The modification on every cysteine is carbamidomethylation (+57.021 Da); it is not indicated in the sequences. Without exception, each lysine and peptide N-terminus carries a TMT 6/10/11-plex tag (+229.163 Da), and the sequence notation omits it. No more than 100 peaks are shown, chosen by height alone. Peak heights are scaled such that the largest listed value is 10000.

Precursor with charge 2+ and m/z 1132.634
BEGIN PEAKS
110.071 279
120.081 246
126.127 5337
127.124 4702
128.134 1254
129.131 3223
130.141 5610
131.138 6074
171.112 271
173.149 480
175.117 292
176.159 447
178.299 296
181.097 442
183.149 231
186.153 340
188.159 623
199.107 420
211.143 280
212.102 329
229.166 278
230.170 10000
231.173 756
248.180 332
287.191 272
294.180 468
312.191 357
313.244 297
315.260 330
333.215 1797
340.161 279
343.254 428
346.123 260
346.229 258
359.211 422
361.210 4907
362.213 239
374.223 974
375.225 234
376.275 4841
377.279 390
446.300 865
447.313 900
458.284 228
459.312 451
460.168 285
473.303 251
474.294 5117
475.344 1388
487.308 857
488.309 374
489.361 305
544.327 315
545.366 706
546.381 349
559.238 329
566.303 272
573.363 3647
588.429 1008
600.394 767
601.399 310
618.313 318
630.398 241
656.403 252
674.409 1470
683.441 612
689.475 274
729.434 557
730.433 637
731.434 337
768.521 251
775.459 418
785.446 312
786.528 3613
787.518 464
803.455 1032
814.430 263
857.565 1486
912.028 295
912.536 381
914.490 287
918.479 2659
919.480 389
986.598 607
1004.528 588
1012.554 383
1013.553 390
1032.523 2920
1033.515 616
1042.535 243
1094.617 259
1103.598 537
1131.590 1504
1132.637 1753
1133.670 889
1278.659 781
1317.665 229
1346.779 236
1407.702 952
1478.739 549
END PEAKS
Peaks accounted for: 120.081 [imm. F], 126.127 [reporter], 127.124 [reporter], 128.134 [reporter], 129.131 [reporter], 130.141 [reporter], 131.138 [reporter], 171.112 [internal PT-CO], 181.097 [internal PT-H2O], 199.107 [internal PT], 230.170 [whole tag], 231.173 [whole tag+i], 294.180 [internal PTL-H2O], 312.191 [internal PTL], 333.215 [a_1], 346.123 [internal TED], 361.210 [b_1], 362.213 [b_1+i], 376.275 [y_1], 377.279 [y_1+i], 446.300 [a_2], 460.168 [internal TEDN], 474.294 [b_2], 475.344 [y_2], 545.366 [a_3], 573.363 [b_3], 588.429 [y_3], 656.403 [b_4-H2O], 674.409 [b_4], 689.475 [y_4], 768.521 [y_5-H2O], 775.459 [a_5], 785.446 [b_5-H2O], 786.528 [y_5], 803.455 [b_5], 857.565 [y_6], 918.479 [b_6], 919.480 [b_6+i], 986.598 [y_7], 1004.528 [a_7], 1032.523 [b_7], 1132.637 [prec²⁺], 1278.659 [b_9], 1346.779 [y_10], 1407.702 [b_10], 1478.739 [b_11]
Putative IDs:
1. MLVTEDNVFEAPTLVK (70%)
2. MLVTEDNVFEAPTIVK (30%)
I/L variants: identical fragment masses.

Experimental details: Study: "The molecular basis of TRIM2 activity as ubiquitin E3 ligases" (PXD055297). The study's record names Homo sapiens and Mus musculus. Conditions of this sample: method: TMT isobaric labelling, high pH reversed-phase fractionation, nanoLC-MS/MS DDA; fraction: fraction 3. Protease used: trypsin. Fragmentation method: HCD.